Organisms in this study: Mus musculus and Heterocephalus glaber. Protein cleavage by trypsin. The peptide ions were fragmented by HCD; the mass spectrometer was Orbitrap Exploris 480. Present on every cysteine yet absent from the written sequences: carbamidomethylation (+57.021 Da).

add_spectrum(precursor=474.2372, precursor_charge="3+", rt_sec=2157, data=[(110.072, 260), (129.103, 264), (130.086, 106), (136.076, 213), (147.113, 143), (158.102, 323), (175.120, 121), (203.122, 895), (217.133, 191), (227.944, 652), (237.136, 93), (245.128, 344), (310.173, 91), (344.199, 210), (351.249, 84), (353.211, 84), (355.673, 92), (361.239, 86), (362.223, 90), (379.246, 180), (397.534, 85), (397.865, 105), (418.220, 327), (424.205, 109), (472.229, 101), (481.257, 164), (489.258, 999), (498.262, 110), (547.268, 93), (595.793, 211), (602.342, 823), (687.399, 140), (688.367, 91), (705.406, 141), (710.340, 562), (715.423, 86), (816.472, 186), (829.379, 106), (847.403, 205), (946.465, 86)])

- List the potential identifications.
  MVPFVHPDSTYK
Confidence: high, 99%

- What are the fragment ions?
  147.11 (y1), 310.17 (y2), 498.26 (y4), 710.34 (y6), 355.67 (y6++), 847.40 (y7), 424.21 (y7++), 946.47 (y8), 547.27 (y9++), 595.79 (y10++), 397.53 (y10+++), 129.10 (y1-H2O), 130.09 (y1-NH3), 829.38 (y7-H2O), 203.12 (a2), 344.20 (int. VPF), 481.26 (int. PFVH), 110.07 (H immonium), 136.08 (Y immonium), 397.87 (y10+++ iso1)
Likely interfering peptide: KIHPQTIIAGWR/3 at m/z 473.95, with 175.12 (y1), 379.25 (b3), 418.22 (y3), 489.26 (y4), 602.34 (y5), 705.41 (b6), 715.42 (y6), 816.47 (y7)